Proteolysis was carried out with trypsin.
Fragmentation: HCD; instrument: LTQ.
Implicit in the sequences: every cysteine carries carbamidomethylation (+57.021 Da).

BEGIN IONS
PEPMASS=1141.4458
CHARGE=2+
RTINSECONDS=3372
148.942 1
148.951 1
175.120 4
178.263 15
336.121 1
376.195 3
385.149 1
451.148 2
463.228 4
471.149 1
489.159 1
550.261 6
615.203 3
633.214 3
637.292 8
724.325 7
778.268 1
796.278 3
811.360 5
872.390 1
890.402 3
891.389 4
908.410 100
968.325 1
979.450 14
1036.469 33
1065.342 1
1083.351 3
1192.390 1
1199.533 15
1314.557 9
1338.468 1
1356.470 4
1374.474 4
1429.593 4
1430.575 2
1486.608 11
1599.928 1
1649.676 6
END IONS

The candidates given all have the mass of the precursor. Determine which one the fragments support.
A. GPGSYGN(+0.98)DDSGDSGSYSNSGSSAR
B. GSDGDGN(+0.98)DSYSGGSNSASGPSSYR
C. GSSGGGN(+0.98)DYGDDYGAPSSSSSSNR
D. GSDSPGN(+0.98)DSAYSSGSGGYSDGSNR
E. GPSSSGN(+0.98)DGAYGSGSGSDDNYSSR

C, i.e. GSSGGGN(+0.98)DYGDDYGAPSSSSSSNR. Compare the matched b and y ions: 1 for A, 2 for B, 20 for C, 2 for D and 1 for E.

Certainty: 0.95
Fragment annotation:
175.120	y(1)
376.195	y(3)
463.228	y(4)
550.261	y(5)
637.292	y(6)
724.325	y(7)
811.360	y(8)
908.410	y(9)
979.450	y(10)
1036.469	y(11)
1199.533	y(12)
1314.557	y(13)
1429.593	y(14)
1486.608	y(15)
1649.676	y(16)
633.214	b(8)
796.278	b(9)
968.325	b(11)
1083.351	b(12)
1374.474	b(15)
890.402	y(9)-18
891.389	y(9)-17
385.149	b(6)-18
615.203	b(8)-18
778.268	b(9)-18
1065.342	b(12)-18
1356.470	b(15)-18
336.121	DYG internal
451.148	GN(+0.98)DY internal